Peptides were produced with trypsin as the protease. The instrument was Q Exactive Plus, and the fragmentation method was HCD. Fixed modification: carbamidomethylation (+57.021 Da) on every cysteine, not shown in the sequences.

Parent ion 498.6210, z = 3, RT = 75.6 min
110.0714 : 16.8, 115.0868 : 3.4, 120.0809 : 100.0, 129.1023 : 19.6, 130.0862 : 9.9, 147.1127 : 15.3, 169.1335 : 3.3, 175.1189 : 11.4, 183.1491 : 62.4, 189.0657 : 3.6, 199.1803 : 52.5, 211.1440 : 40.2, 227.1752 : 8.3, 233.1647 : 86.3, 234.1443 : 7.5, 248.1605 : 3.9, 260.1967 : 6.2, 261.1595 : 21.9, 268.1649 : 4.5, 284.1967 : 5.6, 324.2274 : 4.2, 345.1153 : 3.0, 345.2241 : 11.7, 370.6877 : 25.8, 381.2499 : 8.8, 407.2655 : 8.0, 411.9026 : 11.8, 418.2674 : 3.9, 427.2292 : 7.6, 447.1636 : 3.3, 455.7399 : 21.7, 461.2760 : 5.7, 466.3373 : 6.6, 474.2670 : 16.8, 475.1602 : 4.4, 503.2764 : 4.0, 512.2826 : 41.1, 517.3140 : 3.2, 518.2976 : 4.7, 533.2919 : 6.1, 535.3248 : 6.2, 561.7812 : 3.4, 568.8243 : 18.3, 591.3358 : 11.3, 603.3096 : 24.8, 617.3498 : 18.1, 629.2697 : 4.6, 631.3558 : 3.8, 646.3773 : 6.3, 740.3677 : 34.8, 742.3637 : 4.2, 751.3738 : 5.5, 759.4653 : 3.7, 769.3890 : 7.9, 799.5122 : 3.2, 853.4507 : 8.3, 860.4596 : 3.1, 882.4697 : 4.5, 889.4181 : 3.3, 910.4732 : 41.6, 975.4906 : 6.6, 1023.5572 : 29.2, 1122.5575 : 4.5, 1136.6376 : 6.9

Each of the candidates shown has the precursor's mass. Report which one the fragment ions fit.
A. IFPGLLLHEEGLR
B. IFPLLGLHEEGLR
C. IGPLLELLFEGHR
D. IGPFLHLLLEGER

B fits best. In terms of matched b and y ions, the counts are 12 for A, 16 for B, 3 for C and 3 for D.

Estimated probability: 99%
Labelled peaks: 175.1189 [y1], 345.2241 [y3], 474.2670 [y4], 603.3096 [y5], 740.3677 [y6], 370.6877 [y6²⁺], 853.4507 [y7], 427.2292 [y7²⁺], 910.4732 [y8], 455.7399 [y8²⁺], 1023.5572 [y9], 512.2826 [y9²⁺], 1136.6376 [y10], 568.8243 [y10²⁺], 617.3498 [y11²⁺], 411.9026 [y11³⁺], 261.1595 [b2], 503.2764 [y9-H2O²⁺], 233.1647 [a2], 183.1491 [internal-PL-CO], 199.1803 [internal-LL-CO], 211.1440 [internal-PL], 227.1752 [internal-LL], 284.1967 [internal-LLG], 324.2274 [internal-PLL], 381.2499 [internal-PLLG], 110.0714 [imm H], 120.0809 [imm F]
Likely also present: IFLFDTQHFISK [z=3] - 147.1127 [y1], 234.1443 [y2], 631.3558 [y5], 860.4596 [y7], 975.4906 [y8], 1122.5575 [y9]